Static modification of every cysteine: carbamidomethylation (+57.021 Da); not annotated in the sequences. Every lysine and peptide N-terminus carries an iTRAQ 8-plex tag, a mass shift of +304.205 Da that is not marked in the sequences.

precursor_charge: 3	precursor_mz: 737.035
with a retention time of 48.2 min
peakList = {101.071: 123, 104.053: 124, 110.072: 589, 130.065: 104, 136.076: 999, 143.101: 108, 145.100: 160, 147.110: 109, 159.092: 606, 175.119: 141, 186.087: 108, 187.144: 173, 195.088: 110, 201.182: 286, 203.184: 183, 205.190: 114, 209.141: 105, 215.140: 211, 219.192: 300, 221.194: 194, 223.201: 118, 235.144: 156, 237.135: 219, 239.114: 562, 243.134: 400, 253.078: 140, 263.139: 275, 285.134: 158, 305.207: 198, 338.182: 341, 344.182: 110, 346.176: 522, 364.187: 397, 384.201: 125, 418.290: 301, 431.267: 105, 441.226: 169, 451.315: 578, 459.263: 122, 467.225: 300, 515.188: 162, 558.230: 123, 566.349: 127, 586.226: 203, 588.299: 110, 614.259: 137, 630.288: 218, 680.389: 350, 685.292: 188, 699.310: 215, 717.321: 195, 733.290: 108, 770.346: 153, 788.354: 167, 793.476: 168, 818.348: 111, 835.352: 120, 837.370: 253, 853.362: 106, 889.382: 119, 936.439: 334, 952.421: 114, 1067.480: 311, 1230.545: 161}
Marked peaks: {"y1": 451.315, "y2": 566.349, "y3": 680.389, "y4": 793.476, "b4": 837.370, "b5": 936.439, "b6": 1067.480, "b7": 1230.545, "immonium Q": 101.071, "immonium M": 104.053, "immonium Y": 136.076, "immonium W": 159.092}
Sequence: QCDEVMYWINDK [confident, 99%]
PTMs: only the fixed ones
Monoisotopic mass: 2208.0805 Da
Matched intensity: 29%
Protein match: Spectrin alpha chain (C7M84_018870, A0A3R7LUE4)
Protein positions: 161-172
Order not fixed by the main ion series: Q1-E4

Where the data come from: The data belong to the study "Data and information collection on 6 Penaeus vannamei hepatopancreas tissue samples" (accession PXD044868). Derived from Penaeus vannamei. Experimental condition: material: hepatopancreas; treatment: white spot syndrome virus infection; time: 12 h post infection. Proteolysis was carried out with trypsin. Mass spectrometer: Q Exactive HF.